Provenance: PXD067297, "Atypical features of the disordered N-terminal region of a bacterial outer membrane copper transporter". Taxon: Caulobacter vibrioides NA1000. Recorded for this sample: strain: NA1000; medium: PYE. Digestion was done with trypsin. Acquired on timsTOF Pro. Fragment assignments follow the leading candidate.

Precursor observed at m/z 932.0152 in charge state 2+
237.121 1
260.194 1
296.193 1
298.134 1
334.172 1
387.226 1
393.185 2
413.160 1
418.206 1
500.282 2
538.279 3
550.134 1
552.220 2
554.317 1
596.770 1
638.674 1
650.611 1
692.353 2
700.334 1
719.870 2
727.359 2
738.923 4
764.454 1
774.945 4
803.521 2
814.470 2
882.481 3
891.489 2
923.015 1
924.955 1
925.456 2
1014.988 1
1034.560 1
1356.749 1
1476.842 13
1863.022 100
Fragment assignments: 260.194 -> y2, 538.279 -> y4, 700.334 -> b7-H2O, 738.923 -> y13^2+, 764.454 -> y6, 882.481 -> y16^2+, 923.015 -> precursor-H2O^2+, 1476.842 -> y13, 1863.022 -> precursor
Rank 1: VSEAPSFGKPVLLYDLK [probable]
PTMs: none; Calculated mass: 1862.0190 Da; Precursor mass error: -1.7 ppm; Share of listed intensity explained: 75%; Cleavages seen: 5 of 16; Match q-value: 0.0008; From protein: Chromosome partitioning protein ParA (parA, B8GW31); Protein positions: 225-241; Precursor neutral mass: 1862.016 Da; Order not shown by the fragments: S2-A4, P5-V11, Y14-D15, L16-K17